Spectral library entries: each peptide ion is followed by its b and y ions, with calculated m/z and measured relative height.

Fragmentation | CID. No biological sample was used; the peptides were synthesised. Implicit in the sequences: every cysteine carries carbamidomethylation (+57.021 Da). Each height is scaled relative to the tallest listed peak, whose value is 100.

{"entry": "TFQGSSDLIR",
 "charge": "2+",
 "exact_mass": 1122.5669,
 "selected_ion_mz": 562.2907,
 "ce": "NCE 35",
 "ms2": [[175.119,5,"y1+"],[249.123,21,"b2+"],[288.203,7,"y2+"],[377.182,11,"b3+"],[401.287,6,"y3+"],[434.203,5,"b4+"],[438.233,100,"y8++"],[511.767,10,"y9++"],[516.314,8,"y4+"],[521.235,3,"b5+"],[603.346,13,"y5+"],[690.378,14,"y6+"],[723.294,2,"b7+"],[747.400,92,"y7+"],[836.378,2,"b8+"],[875.458,76,"y8+"],[949.463,6,"b9+"]]}

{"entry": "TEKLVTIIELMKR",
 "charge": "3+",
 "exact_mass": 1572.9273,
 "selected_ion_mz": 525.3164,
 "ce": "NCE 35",
 "ms2": [[175.119,3,"y1+"],[231.098,5,"b2+"],[274.173,4,"y4++"],[303.214,3,"y2+"],[338.694,3,"y5++"],[359.193,2,"b3+"],[393.242,2,"b7++"],[395.236,12,"y6++"],[434.254,12,"y3+"],[449.784,2,"b8++"],[451.778,4,"y7++"],[472.277,6,"b4+"],[502.302,14,"y8++"],[514.305,2,"b9++"],[547.338,19,"y4+"],[551.836,21,"y9++"],[571.345,3,"b5+"],[608.378,28,"y10++"],[672.393,100,"b6+"],[676.381,31,"y5+"],[736.947,4,"y12++"],[785.477,15,"b7+"],[789.465,15,"y6+"],[898.561,2,"b8+"],[902.549,2,"y7+"],[1003.597,3,"y8+"],[1027.603,2,"b9+"]]}

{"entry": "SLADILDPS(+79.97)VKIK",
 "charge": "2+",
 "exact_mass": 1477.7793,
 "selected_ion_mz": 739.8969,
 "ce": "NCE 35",
 "ms2": [[260.197,13,"y2+"],[272.160,3,"b3+"],[376.209,7,"y6++"],[387.187,19,"b4+"],[388.292,18,"y3+"],[433.723,7,"y7++"],[487.360,10,"y4+"],[490.265,3,"y8++"],[500.271,38,"b5+"],[604.320,68,"y10++"],[610.302,12,"b11++"],[613.356,22,"b6+"],[639.839,38,"y11++"],[654.359,66,"y5+"],[666.844,15,"b12++"],[696.381,54,"y12++"],[728.383,100,"b7+"],[751.411,71,"y6+"],[825.435,8,"b8+"],[866.438,31,"y7+"],[979.522,48,"y8+"],[992.434,4,"b9+"],[1091.502,7,"b10+"],[1092.606,13,"y9+"],[1207.633,4,"y10+"],[1219.597,12,"b11+"],[1278.671,7,"y11+"],[1332.681,8,"b12+"]]}

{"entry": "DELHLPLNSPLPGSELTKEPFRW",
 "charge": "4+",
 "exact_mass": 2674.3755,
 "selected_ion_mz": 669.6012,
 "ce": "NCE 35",
 "ms2": [[409.724,2,"b7++"],[466.745,5,"b8++"],[482.917,23,"y12+++"],[510.261,12,"b9++"],[552.963,46,"y14+++"],[558.788,3,"b10++"],[581.974,15,"y15+++"],[603.319,1,"y9++"],[605.319,3,"y4+"],[608.304,4,"b5+"],[615.330,10,"b11++"],[619.988,3,"y16+++"],[723.872,100,"y12++"],[734.362,1,"y5+"],[780.414,8,"y13++"],[811.109,2,"y21+++"],[818.441,7,"b7+"],[828.941,81,"y14++"],[872.457,11,"y15++"],[929.478,4,"y16++"],[932.484,8,"b8+"],[1019.516,7,"b9+"],[1229.652,1,"b11+"]]}

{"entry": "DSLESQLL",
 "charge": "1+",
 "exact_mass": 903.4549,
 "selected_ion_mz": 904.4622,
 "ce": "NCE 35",
 "ms2": [[373.245,2,"y3+"],[445.193,3,"b4+"],[460.277,3,"y4+"],[532.225,12,"b5+"],[589.319,3,"y5+"],[660.284,16,"b6+"],[702.403,4,"y6+"],[773.368,100,"b7+"],[789.435,14,"y7+"]]}

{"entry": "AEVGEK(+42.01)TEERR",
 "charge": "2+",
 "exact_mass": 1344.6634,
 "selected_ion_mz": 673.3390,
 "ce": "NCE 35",
 "ms2": [[201.087,3,"b2+"],[300.155,2,"b3+"],[331.220,15,"y2+"],[357.177,4,"b4+"],[430.733,17,"y6++"],[443.711,4,"b8++"],[460.263,10,"y3+"],[486.219,3,"b5+"],[495.254,2,"y7++"],[523.765,6,"y8++"],[573.299,100,"y9++"],[589.305,1,"y4+"],[637.820,2,"y10++"],[656.325,7,"b6+"],[690.353,1,"y5+"],[757.373,1,"b7+"],[860.458,2,"y6+"],[886.415,3,"b8+"],[989.501,2,"y7+"],[1015.458,5,"b9+"],[1046.522,1,"y8+"],[1171.559,9,"b10+"]]}

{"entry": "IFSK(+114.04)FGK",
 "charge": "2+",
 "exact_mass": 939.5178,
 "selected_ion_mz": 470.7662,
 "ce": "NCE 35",
 "ms2": [[147.113,10,"y1+"],[204.134,3,"y2+"],[261.160,26,"b2+"],[295.668,1,"b4++"],[340.690,3,"y5++"],[348.192,3,"b3+"],[351.203,10,"y3+"],[414.224,17,"y6++"],[590.330,5,"b4+"],[593.341,6,"y4+"],[680.373,100,"y5+"],[737.398,4,"b5+"],[794.420,5,"b6+"],[827.441,14,"y6+"]]}